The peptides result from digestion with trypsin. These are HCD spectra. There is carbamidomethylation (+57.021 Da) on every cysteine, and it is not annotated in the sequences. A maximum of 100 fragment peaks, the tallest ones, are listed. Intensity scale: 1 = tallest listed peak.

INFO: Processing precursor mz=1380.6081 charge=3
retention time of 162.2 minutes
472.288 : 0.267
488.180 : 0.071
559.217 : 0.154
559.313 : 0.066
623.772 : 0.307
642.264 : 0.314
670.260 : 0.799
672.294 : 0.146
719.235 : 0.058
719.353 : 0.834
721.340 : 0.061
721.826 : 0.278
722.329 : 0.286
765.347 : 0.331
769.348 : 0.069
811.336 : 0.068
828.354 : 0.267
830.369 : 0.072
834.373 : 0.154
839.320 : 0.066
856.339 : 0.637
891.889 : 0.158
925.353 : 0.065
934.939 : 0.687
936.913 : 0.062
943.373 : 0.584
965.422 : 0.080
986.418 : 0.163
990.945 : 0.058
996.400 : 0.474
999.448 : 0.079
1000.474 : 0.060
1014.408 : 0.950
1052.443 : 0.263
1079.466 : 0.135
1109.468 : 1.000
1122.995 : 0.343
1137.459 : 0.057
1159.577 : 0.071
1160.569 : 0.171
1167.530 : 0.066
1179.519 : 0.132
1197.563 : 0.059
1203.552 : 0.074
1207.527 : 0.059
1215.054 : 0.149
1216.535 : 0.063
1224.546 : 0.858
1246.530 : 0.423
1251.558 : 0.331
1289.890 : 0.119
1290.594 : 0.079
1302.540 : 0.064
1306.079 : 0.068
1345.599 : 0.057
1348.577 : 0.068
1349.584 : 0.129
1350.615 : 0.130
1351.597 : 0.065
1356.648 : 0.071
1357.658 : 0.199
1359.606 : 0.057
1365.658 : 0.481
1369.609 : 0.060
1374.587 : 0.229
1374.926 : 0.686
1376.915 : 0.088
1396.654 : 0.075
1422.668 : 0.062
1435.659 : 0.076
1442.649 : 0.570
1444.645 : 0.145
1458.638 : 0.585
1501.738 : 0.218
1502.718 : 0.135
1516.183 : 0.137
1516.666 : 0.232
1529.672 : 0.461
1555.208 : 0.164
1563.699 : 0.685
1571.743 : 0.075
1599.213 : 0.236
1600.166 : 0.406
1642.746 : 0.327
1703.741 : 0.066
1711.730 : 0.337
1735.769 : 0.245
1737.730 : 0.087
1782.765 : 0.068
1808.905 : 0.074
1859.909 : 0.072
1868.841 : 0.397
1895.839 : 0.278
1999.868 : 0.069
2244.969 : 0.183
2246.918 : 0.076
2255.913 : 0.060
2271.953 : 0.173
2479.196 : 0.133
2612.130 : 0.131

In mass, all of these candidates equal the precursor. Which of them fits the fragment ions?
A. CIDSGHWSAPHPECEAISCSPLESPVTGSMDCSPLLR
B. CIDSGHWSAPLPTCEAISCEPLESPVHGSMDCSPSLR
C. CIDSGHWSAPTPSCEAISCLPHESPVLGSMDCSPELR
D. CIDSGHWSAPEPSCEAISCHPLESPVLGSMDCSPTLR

B, which is CIDSGHWSAPLPTCEAISCEPLESPVHGSMDCSPSLR. Number of matched b and y ions: 10 for A, 42 for B, 8 for C and 9 for D.

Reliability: confident
Peak annotations:
- 1109.47: y10+
- 1014.41: b9+
- 1224.55: b11+
- 719.35: y6+
- 670.26: b6+
- 934.94: y17++
- 1374.93: precursor-NH3+++
- 1563.70: y28++
- 856.34: b7+
- 1458.64: y26++
- 943.37: b8+
- 1442.65: y13+
- 996.40: b9-H2O+
- 1529.67: y14+
- 1246.53: y11+
- 1868.84: y17+
- 1123.00: y20++
- 1711.73: b15+
- 765.35: y14++
- 1642.75: y30++
- 642.26: a6+
- 623.77: y11++
- 722.33: y13++ iso1
- 721.83: y13++
- 1895.84: b17+
- 472.29: y4+
- 1052.44: y9+
- 1735.77: y31++
- 1599.21: y29++
- 1374.59: precursor-H2O+++
- 2244.97: y20+
- 2271.95: b20+
- 1555.21: y28-NH3++
- 986.42: a9+
- 891.89: b16++
- 834.37: y7+
- 559.22: int PTCEA
- 1215.05: y22++
- 1516.18: b27++
- 1079.47: y19++
- 1179.52: y21++
- 1349.58: b24++
- 965.42: y8+
- 999.45: y18++
- 488.18: int PTCE
- 1306.08: b23++
- 1782.77: b16+
- 559.31: y5+
- 925.35: b8-H2O+
- 1422.67: b13+
- 990.95: y18-NH3++
- 1359.61: y24++
- 1345.60: y12+